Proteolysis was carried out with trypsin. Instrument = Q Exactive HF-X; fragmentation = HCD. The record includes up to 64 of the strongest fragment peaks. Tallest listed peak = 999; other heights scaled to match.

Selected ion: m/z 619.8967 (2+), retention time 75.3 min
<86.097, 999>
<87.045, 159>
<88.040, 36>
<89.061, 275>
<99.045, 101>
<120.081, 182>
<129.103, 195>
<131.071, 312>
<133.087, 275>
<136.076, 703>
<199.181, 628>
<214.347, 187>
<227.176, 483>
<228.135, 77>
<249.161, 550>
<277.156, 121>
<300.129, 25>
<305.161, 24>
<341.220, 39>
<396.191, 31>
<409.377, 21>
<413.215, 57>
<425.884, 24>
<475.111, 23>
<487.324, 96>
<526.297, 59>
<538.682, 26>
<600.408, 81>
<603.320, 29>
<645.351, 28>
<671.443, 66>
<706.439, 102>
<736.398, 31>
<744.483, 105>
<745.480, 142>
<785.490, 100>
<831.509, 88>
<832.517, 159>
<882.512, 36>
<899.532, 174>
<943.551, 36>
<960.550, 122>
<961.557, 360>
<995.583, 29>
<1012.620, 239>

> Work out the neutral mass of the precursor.
With 1.00728 as the proton mass, (m/z − 1.00728) × 2 = 1237.779 Da.

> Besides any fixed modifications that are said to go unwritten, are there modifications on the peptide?
No modifications to list.

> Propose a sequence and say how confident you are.
1. ILLNNAINLLK: confident, 99%

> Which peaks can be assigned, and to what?
86.097 -> immonium L/I, 129.103 -> y1-H2O, 199.181 -> a2, 227.176 -> b2, 300.129 -> int NNA, 341.220 -> int LLN, 413.215 -> int LNNA, 487.324 -> y4, 600.408 -> y5, 671.443 -> y6, 785.490 -> y7, 882.512 -> y8-NH3, 899.532 -> y8, 995.583 -> y9-NH3, 1012.620 -> y9

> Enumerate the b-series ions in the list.
b2.

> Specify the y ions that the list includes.
y4, y5, y6, y7, y8 and y9.

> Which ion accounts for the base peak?
The ion observed at m/z 86.097 is immonium L/I. It represents the immonium ion of leucine or isoleucine.

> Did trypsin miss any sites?
The peptide contains none.